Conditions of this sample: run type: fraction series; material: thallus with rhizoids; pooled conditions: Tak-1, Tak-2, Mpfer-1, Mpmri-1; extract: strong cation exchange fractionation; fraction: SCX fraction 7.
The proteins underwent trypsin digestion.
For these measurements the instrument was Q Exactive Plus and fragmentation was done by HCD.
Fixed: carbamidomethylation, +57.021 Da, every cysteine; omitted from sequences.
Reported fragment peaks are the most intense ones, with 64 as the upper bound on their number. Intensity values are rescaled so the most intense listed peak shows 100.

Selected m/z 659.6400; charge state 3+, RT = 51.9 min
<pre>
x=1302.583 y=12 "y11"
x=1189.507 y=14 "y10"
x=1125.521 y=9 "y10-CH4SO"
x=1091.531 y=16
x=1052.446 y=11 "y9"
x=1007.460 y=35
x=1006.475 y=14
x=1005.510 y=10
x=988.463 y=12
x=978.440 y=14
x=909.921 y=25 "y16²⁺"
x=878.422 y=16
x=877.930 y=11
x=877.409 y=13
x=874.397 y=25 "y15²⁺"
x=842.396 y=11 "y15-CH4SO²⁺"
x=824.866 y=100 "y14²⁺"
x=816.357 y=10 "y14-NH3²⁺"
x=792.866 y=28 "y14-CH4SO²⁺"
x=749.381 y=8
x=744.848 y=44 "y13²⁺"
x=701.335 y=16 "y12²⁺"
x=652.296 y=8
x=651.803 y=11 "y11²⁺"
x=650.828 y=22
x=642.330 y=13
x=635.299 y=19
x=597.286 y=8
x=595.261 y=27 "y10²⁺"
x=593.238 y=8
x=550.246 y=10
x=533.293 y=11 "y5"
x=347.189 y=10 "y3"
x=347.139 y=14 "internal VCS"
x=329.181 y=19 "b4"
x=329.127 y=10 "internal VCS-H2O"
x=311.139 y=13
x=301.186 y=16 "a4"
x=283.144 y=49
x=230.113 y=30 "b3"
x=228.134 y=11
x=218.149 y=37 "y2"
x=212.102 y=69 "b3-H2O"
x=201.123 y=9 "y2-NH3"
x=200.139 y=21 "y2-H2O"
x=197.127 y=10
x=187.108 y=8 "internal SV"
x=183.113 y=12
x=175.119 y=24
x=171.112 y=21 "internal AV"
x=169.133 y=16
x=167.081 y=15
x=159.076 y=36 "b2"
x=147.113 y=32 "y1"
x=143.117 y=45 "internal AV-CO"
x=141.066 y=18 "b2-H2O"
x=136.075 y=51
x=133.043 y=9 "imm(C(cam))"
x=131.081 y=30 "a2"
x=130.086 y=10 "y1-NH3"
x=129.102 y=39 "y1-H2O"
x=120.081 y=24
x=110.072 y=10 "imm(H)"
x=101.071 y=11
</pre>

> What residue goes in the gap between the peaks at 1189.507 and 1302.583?
Delta = 113.076; match: leucine or isoleucine (L/I) (residue mass 113.084).

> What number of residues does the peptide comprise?
18 residues in total.

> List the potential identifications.
1) ASAVCSVLHEM[Oxidation]NESVEAK (confidence 99%)

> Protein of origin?
NEDD8-activating enzyme E1 regulatory subunit (Mp_1g05130, A0AAF6ALN7), residues 116 to 133; it is shared, with other genes numbering 1.

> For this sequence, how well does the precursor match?
Against the calculated m/z of 659.6399, the error is +0.1 ppm.

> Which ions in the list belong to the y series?
y1, y2, y3, y5, y9, y10, y11, y12, y13, y14, y15 and y16.